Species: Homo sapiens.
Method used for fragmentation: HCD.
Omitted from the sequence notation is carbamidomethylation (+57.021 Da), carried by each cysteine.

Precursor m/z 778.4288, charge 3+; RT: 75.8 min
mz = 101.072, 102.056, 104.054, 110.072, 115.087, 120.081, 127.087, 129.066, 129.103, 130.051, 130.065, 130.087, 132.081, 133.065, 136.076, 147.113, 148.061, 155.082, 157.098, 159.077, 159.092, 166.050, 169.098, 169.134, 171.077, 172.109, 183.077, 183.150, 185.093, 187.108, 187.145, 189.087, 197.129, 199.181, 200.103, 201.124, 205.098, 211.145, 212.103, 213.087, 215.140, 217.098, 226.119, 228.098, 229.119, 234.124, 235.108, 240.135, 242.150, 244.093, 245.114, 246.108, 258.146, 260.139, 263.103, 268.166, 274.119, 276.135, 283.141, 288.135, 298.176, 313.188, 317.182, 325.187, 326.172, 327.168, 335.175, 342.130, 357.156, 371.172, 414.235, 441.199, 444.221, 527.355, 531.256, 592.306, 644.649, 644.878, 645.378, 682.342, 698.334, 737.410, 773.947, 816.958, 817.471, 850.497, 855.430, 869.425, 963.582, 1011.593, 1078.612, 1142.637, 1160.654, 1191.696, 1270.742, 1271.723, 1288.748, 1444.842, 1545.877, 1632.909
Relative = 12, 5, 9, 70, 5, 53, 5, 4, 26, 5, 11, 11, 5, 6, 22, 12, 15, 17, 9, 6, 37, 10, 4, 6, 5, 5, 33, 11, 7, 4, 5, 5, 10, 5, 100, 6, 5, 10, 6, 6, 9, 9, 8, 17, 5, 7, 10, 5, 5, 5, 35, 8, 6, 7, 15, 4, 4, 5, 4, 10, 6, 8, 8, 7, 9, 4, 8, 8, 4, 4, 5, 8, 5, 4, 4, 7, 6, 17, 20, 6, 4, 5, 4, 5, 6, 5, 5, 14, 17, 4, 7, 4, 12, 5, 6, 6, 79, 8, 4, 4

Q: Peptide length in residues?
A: A total of 21 residues.

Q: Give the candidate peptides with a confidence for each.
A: AQITTWSTGVPLDLLRFVGMK (99%)

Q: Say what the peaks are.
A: 101.072: Q immonium | 104.054: M immonium | 120.081: F immonium | 129.103: y1-H2O | 130.087: y1-NH3 | 147.113: y1 | 157.098: internal GV | 159.077: internal TG | 159.092: W immonium | 169.134: internal VP-CO | 171.077: internal ST-H2O | 172.109: a2 | 183.077: b2-NH3 | 183.150: internal PL-CO | 187.145: internal IT-CO | 189.087: internal ST | 197.129: internal VP | 200.103: b2 | 201.124: internal LD-CO | 211.145: internal PL | 215.140: internal IT | 228.098: internal STG-H2O | 229.119: internal LD | 240.135: internal TGV-H2O | 242.150: internal QI | 246.108: internal STG | 258.146: internal TGV | 260.139: internal TW-CO | 274.119: internal WS | 288.135: internal TW | 313.188: b3 | 326.172: internal PLD | 335.175: y3 | 414.235: b4 | 644.878: y11++ | 645.378: y11++ 13C | 737.410: y6 | 816.958: y15++ | 850.497: y7 | 963.582: y8 | 1078.612: y9 | 1191.696: y10 | 1270.742: y11-H2O | 1271.723: y11-NH3 | 1288.748: y11 | 1444.842: y13 | 1545.877: y14 | 1632.909: y15

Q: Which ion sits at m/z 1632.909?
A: m/z 1632.909 is y15: the last 15 residues (STGVPLDLLRFVGMK), charge 1+.

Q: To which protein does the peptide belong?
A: 2-oxoadipate dehydrogenase complex component E1 (DHTKD1, Q96HY7), residues 517 to 537.

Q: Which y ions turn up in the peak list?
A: y1, y3, y6, y7, y8, y9, y10, y11, y13, y14 and y15.